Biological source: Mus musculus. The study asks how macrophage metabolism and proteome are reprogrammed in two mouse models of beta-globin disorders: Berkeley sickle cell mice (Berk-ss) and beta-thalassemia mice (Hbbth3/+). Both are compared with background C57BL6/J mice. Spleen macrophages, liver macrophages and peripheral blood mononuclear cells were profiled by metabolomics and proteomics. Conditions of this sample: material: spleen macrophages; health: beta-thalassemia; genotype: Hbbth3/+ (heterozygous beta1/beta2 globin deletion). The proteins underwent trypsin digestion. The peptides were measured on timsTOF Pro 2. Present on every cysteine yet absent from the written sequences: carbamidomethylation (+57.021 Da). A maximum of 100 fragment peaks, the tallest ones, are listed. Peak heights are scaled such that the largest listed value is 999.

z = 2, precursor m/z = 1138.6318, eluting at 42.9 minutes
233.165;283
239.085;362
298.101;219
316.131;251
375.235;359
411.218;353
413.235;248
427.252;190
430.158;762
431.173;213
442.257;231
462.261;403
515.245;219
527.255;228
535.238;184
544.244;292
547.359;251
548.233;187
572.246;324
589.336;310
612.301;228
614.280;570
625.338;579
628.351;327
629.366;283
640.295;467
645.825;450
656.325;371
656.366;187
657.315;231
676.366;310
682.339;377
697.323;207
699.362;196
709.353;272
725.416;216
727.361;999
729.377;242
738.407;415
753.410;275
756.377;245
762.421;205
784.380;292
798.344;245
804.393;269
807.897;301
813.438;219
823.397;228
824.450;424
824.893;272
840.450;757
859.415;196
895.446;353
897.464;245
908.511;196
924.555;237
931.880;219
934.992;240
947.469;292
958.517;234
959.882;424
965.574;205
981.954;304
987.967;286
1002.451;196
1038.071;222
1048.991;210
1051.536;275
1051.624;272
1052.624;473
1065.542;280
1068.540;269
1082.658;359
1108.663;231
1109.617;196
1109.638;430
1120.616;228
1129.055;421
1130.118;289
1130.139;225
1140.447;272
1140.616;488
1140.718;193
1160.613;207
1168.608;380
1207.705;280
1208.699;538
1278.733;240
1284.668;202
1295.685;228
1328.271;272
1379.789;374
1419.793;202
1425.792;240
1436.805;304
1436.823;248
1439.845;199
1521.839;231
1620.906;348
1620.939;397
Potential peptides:
  DQADLLALGTAVGSILLYSTVR | confident, 99%
Calculated monoisotopic mass: 2275.2424 Da
Precursor mass error: +2.9 ppm
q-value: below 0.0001
Source protein: WD repeat-containing protein 43 (Wdr43, Q6ZQL4)
Location: 92-113
Matched peaks:
- 727.361: b7
- 430.158: b4
- 840.450: b8
- 625.338: y5
- 738.407: y6
- 462.261: y4
- 1620.939: y16
- 1168.608: b12
- 1379.789: y13
- 656.325: b6
- 375.235: y3
- 1436.805: y14
- 1130.118: parent-17^2
- 1207.705: y11
- 1051.536: b11-18
- 709.353: b7-18
- 1051.624: y9
- 897.464: b9
- 1278.733: y12
- 1521.839: b16-17
- 298.101: b3-17
- 1419.793: y14-17
- 699.362: a7